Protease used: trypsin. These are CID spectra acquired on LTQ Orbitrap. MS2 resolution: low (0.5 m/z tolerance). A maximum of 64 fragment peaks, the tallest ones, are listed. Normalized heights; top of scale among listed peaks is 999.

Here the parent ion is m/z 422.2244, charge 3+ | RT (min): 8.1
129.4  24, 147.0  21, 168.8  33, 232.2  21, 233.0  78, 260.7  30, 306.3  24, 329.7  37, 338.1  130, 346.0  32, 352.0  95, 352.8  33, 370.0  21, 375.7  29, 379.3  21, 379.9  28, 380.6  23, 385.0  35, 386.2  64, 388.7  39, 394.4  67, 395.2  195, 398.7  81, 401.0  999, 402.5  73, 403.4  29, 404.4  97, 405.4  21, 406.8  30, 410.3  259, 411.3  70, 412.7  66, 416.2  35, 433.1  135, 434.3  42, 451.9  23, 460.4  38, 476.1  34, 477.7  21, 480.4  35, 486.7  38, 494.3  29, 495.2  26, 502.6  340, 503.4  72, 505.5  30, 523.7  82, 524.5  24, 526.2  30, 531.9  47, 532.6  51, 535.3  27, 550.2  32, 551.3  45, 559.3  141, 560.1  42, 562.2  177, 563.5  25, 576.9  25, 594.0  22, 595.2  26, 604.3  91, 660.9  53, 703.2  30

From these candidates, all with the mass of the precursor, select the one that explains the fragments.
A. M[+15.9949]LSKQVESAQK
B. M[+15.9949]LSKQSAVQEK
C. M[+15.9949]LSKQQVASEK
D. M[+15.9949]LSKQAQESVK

A
In terms of matched b and y ions, the counts are 15 for A, 13 for B, 13 for C and 11 for D.

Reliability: almost certain, 99%
Peak identities:
  147.0 y1
  352.0 b6++
  395.2 y7++
  433.1 y4
  434.3 y4 13C
  502.6 y9++
  559.3 y10++
  562.2 y5
  604.3 b5